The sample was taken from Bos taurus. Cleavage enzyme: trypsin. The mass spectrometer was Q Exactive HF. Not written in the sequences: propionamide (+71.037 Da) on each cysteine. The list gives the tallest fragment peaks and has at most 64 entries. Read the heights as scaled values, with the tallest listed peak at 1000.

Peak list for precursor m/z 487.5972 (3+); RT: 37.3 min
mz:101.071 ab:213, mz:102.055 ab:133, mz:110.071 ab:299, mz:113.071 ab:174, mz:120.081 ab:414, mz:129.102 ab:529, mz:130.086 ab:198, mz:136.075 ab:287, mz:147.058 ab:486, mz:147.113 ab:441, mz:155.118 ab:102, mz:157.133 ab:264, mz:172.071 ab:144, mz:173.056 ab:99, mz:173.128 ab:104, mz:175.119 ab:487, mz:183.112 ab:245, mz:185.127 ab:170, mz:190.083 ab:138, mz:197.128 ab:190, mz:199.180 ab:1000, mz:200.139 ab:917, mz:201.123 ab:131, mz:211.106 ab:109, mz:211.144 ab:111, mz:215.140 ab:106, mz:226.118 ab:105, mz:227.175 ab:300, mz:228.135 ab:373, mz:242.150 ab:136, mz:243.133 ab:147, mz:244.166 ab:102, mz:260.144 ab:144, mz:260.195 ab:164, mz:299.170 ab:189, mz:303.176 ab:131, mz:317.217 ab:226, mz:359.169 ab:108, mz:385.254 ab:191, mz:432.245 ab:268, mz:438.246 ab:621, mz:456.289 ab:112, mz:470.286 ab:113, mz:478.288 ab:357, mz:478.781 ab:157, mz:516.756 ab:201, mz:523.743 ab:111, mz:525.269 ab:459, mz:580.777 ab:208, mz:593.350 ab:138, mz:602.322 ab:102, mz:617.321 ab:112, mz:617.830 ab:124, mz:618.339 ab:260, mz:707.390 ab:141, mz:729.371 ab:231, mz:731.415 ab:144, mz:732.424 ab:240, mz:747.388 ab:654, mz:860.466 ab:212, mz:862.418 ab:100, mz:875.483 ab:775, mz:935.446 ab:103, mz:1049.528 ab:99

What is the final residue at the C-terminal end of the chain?
Arginine, R.

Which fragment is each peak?
175.119,y(1)+ +R
385.254,y(3)+ +PL
456.289,y(4)+ +A
593.350,y(5)+ +H
707.390,y(6)+ +N
875.483,y(8)+ +PA
438.246,y(8)++
1049.528,y(9)+ +C
525.269,y(9)++
617.321,y(11)++ +AL
228.135,b(2)+ +NL
299.170,b(3)+ +A
516.756,y(9)-NH3++
211.106,b(2)-NH3+
200.139,a(2)+
110.071,imm. H

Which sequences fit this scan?
NLALCPANHAPLR - almost certain

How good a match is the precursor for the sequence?
Taking 487.5979 as the calculated m/z, the error equals -1.4 ppm.

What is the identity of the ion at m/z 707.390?
Identity of m/z 707.390: y(6)+ - the last 6 residues (NHAPLR), charge 1+.

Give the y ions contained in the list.
y1, y3, y4, y5, y6, y8, y9 and y11.

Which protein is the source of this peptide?
Catenin beta-1 (CTNNB1, Q0VCX4), residues 516 to 528.